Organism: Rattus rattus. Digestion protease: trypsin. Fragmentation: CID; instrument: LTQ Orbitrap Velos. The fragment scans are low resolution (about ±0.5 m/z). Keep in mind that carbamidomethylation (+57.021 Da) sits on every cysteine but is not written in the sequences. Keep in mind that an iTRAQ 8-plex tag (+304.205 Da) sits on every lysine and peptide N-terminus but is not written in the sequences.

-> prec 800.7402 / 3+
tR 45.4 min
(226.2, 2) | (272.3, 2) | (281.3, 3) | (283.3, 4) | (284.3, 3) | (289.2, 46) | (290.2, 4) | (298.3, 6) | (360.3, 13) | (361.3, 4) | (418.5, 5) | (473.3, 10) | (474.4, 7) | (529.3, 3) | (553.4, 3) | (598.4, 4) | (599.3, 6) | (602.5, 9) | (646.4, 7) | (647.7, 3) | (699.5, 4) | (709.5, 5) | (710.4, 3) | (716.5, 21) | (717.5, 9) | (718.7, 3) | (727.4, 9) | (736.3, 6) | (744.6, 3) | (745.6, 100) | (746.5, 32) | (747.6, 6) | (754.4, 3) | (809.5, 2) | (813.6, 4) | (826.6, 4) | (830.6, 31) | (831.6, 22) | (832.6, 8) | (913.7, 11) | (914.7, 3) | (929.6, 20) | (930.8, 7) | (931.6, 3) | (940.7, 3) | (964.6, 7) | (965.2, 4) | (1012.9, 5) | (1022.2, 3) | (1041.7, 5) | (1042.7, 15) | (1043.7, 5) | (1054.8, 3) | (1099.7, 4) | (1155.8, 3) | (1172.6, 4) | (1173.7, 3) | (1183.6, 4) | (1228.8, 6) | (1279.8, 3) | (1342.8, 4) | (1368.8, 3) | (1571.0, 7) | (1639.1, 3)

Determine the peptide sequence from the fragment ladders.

The precursor sits at m/z 800.7402 with charge 3+, so the neutral mass is 2399.199 Da.

y series from the C-terminal end, starting value H2O + H+ (19.018):
y2 289.2: +270.2 = possibly N + R
y3 360.3: +71.1 = A
y4 473.3: +113.0 = L/I
y5 602.5: +129.2 = E
y6 716.5: +114.0 = N
y7 830.6: +114.1 = N
y8 929.6: +99.0 = V
y10 1172.6: +243.0 = possibly D + Q, or E + N, or G + W, or R + S
From the end of the y ladder to the whole peptide (MH+): 1227.6 = residues left unassigned

b ladder, starting at 1.007 for a proton, read from the N-terminus:
b1 418.5: +417.5 = L/I with the terminal +304.21
b3 646.4: +227.9 = possibly D + L/I, or E + V, or M + P, or N + N
b4 745.6: +99.2 = V
b6 913.7: +168.1 = possibly A + P
b7 1042.7: +129.0 = E
b8 1099.7: +57.0 = G
b9 1228.8: +129.1 = E
b10 1342.8: +114.0 = N
b12 1571.0: +228.2 = possibly D + L/I, or E + V, or M + P, or N + N

Joining the ladders at b 1342.8 and y 929.6: 128.8 = E

What the steps support is L<227.9>V<168.1>EGENEVNNELA<270.2>; they leave the rest open. I and L are not distinguished.

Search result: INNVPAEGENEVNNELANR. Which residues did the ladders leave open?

- NN: calculated 228.086, observed 227.9
- PA: calculated 168.090, observed 168.1
- NR: calculated 270.144, observed 270.2
The whole peptide comes to 2399.198 Da, against 2399.199 measured.

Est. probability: 0.99
Peak identities:
y(2)	289.2
y(3)	360.3
y(4)	473.3
y(5)	602.5
y(6)	716.5
y(7)	830.6
y(8)	929.6
y(10)	1172.6
y(13)^2	744.6
b(1)	418.5
b(3)	646.4
b(4)	745.6
b(6)	913.7
b(7)	1042.7
b(8)	1099.7
b(9)	1228.8
b(10)	1342.8
b(12)	1571.0
b(15)^2	964.6
y(2)-NH3	272.3
y(6)-NH3	699.5
y(7)-NH3	813.6
y(9)-NH3	1041.7
y(3) 13C	361.3
y(6) 13C	717.5
b(4) 13C	746.5
b(6) 13C	914.7
y(8) 13C	930.8
b(7) 13C	1043.7
y(10) 13C	1173.7